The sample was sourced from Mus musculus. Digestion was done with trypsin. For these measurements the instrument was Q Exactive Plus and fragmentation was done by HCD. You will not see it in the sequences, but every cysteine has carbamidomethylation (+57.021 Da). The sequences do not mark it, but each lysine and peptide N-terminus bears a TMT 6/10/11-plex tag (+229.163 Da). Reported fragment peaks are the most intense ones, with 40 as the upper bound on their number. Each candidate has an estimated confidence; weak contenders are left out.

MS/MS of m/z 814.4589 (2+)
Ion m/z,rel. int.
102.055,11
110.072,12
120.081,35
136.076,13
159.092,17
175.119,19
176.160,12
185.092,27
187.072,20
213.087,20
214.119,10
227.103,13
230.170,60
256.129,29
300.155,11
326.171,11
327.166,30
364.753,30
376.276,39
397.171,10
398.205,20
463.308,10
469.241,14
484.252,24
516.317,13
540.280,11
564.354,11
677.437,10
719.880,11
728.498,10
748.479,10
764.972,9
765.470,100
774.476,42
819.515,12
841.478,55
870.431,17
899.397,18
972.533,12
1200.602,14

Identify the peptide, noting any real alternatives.
S[+79.9663]LGEIAALTSK - 99%

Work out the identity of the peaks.
765.470 = parent-H3PO4^2+, 230.170 = cleaved tag, 376.276 = y1, 819.515 = y6, 300.155 = internal LGE, 102.055 = imm E, 564.354 = y3, 748.479 = y5, 463.308 = y2, 677.437 = y4, 397.171 = b1

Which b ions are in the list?
b1.